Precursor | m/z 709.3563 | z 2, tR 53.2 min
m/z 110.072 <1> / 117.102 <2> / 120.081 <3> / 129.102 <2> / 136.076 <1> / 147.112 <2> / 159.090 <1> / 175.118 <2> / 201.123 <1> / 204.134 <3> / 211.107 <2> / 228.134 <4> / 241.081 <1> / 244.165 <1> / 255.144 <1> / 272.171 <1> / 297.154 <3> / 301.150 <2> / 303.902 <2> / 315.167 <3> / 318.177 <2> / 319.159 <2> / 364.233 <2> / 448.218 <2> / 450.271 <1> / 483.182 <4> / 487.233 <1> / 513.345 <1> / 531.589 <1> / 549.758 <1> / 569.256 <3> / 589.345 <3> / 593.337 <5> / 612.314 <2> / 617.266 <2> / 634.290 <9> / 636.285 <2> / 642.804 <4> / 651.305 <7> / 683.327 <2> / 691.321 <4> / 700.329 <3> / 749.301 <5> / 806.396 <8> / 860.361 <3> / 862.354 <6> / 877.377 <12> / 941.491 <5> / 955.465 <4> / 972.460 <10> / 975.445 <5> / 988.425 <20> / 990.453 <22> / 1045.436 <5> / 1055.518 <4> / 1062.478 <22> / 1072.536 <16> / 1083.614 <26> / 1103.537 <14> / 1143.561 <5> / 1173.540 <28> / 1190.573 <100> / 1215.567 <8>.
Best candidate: VQSLLQDFFNGK and a sodium ion in place of a proton (+21.982 Da), position not fixed by the fragments (very likely)
Precursor neutral mass: 1416.698 Da
Interpreted peaks: 120.081 = F immonium, 129.102 = y1-H2O+, 147.112 = y1+, 201.123 = int(SL), 204.134 = y2+, 211.107 = b2-NH3+, 228.134 = b2+, 297.154 = b3-H2O+, 301.150 = y3-NH3+, 315.167 = b3+, 318.177 = y3+, 448.218 = y4-NH3+, 612.314 = y5+, 651.305 = y11-NH3++, 806.396 = b7+, 860.361 = y7-NH3+, 877.377 = y7+, 972.460 = y8-H2O+, 990.453 = y8+, 1103.537 = y9+, 1173.540 = y10-NH3+, 1190.573 = y10+

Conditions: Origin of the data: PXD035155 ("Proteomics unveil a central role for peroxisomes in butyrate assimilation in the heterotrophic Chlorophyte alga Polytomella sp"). This sample is of Polytomella sp. SAG 198.80 origin. Enzyme used for proteolysis: trypsin. Measurements were performed with Q Exactive HF as the instrument.